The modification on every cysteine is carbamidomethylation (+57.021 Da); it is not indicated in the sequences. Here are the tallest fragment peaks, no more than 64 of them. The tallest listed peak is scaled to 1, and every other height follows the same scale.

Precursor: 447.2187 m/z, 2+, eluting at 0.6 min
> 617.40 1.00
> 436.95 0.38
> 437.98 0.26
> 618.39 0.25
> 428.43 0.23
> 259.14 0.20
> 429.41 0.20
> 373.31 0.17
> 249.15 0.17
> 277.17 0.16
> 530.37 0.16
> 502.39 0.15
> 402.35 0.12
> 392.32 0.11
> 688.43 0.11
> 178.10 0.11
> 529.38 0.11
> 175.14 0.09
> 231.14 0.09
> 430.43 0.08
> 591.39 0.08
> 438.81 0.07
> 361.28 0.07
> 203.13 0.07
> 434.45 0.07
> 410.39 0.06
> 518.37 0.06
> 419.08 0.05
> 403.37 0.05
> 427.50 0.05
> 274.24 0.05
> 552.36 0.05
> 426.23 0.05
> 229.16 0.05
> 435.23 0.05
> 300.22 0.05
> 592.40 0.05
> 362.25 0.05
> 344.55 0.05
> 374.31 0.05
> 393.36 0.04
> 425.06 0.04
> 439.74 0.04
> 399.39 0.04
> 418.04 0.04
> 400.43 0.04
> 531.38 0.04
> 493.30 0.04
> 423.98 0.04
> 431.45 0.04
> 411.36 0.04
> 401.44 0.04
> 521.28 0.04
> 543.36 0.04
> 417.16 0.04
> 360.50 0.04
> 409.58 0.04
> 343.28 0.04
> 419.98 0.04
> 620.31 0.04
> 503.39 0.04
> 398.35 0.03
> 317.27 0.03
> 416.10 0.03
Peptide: [Acetyl]-YADEVVR - 80%
Peak annotations:
617.40: y5
618.39: y5 13C
259.14: b2-H2O
373.31: y3
249.15: a2
277.17: b2
502.39: y4
392.32: b3
688.43: y6
178.10: a1
175.14: y1
274.24: y2
521.28: b4
620.31: b5

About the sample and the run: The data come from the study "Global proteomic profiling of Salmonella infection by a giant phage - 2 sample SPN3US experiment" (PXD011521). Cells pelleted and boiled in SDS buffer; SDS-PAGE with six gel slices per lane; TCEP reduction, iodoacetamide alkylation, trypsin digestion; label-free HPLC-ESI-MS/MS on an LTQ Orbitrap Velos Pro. Digestion: trypsin. Acquisition instrument: LTQ Orbitrap Velos. Fragment tolerance: 0.5 m/z.